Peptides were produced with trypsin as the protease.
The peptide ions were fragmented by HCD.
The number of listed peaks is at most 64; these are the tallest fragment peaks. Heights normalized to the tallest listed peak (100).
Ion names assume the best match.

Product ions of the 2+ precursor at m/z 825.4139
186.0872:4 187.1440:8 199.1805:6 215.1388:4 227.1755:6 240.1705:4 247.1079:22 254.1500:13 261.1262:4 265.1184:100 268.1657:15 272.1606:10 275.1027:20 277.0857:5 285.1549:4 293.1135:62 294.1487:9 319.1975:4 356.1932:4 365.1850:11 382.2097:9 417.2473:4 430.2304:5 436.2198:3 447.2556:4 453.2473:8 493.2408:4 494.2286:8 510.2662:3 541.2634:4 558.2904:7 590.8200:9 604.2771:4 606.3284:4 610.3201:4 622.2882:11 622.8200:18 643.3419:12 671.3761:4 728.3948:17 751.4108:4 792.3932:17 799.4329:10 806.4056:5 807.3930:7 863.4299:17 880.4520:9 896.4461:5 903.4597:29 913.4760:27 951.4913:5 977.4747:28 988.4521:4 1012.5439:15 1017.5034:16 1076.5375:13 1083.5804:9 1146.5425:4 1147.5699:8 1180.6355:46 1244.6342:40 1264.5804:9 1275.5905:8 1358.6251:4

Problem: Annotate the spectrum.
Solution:
294.1487: y2 +M(+15.99)K
365.1850: y3 +A
494.2286: y4 +E
622.2882: y5 +Q
792.3932: y7 +GI
863.4299: y8 +A
977.4747: y9 +N
1076.5375: y10 +V
1147.5699: y11 +A
1244.6342: y12 +P
622.8200: y12²⁺
293.1135: b2 +EY
430.2304: y4-CH4SO
558.2904: y5-CH4SO
604.2771: y5-H2O
671.3761: y6-CH4SO
728.3948: y7-CH4SO
799.4329: y8-CH4SO
913.4760: y9-CH4SO
1012.5439: y10-CH4SO
1083.5804: y11-CH4SO
1180.6355: y12-CH4SO
590.8200: y12-CH4SO²⁺
275.1027: b2-H2O
265.1184: a2
186.0872: int NA
268.1657: int PAV
285.1549: int AVN
356.1932: int AVNA
382.2097: int PAVN
453.2473: int PAVNA
510.2662: int PAVNAG

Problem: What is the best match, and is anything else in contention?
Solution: EYIPAVNAGIQEAM(+15.99)K
How sure: 99%
Close rivals: none close
Likely co-fragmented peptide: ILM(+15.99)EENPYPELER/2 at m/z 824.90, with b2 227.1755, y3 417.2473, y5 643.3419, y6 806.4056, y7 903.4597, y8 1017.5034, y9 1146.5425, y10 1275.5905